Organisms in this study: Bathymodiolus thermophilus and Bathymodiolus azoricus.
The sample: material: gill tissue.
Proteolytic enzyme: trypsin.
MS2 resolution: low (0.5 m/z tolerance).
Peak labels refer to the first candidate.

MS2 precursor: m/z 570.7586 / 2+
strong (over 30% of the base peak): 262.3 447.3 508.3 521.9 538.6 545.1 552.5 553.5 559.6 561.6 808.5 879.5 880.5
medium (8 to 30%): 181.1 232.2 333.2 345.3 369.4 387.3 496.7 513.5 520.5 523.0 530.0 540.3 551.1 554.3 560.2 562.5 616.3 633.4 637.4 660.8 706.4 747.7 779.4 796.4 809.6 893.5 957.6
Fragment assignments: 232.2 y2 +GR, 345.3 y3 +L, 508.3 y4 +Y, 637.4 y5 +E, 808.5 y7 +GN, 879.5 y8 +A, 262.3 b2 +NM(+15.99), 333.2 b3 +A, 633.4 b6 +GNE, 796.4 b7 +Y, 616.3 b6-NH3, 779.4 b7-NH3, 561.6 prec-H2O++, 809.6 y7 isotope, 880.5 y8 isotope
Rank 1: NM(+15.99)AGNEYLGR (confident, 99%)
Modified residues: oxidation on M2
Bonds covered: 6 of 9
Stretches of unproven order: N1-M2, G4-N5, G9-R10